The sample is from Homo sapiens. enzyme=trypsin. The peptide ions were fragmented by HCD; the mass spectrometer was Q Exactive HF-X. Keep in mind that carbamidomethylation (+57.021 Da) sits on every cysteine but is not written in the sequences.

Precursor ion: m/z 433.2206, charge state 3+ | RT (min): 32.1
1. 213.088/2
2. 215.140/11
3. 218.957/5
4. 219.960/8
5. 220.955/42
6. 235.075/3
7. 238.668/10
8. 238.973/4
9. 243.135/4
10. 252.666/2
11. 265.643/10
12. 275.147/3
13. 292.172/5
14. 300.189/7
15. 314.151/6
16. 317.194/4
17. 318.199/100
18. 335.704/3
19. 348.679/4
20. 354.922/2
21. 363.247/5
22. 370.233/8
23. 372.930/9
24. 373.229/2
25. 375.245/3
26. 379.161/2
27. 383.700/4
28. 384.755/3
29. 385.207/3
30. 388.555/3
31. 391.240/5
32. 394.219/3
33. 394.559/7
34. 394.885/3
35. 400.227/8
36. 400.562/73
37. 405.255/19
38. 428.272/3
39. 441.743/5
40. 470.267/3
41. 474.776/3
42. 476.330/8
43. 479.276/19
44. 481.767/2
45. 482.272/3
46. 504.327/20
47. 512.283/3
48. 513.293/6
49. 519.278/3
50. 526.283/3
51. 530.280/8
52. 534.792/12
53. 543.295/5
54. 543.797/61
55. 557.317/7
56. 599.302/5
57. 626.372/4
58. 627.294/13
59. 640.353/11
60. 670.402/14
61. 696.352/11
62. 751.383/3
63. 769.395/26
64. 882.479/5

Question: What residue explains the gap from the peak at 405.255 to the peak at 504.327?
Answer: The residue matching the gap of 99.072 is valine (V), residue mass 99.068.

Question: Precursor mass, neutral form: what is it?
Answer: Using (m/z − 1.00728) × 3, the mass is 1296.640 Da.

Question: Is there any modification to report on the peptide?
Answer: Yes. Present: a heavy SILAC label on R3, phosphorylation on S6 and a heavy SILAC label on R10.

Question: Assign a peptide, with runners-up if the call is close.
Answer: LER[Label:13C(6)]VPS[Phospho]PDHR[Label:13C(6)]
Estimated probability: 99%

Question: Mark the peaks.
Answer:
318.199,y2
530.280,y4
265.643,y4++
243.135,b2
405.255,b3
504.327,b4
252.666,b4++
300.189,y2-H2O
599.302,y5-H3PO4
696.352,y6-H3PO4
348.679,y6-H3PO4++
479.276,y8-H3PO4++
543.797,y9-H3PO4++
670.402,b6-H3PO4
335.704,b6-H3PO4++
882.479,b8-H3PO4
441.743,b8-H3PO4++
215.140,a2
476.330,a4
400.562,precursor-H3PO4+++
213.088,internal-PD
292.172,internal-ER[Label:13C(6)]
373.229,internal-ER[Label:13C(6)]V-H2O
391.240,internal-ER[Label:13C(6)]V

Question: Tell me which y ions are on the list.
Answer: y2 and y4.

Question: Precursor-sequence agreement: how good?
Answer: The expected m/z is 433.2199, making the error +1.6 ppm.

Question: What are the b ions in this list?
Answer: b2, b3 and b4.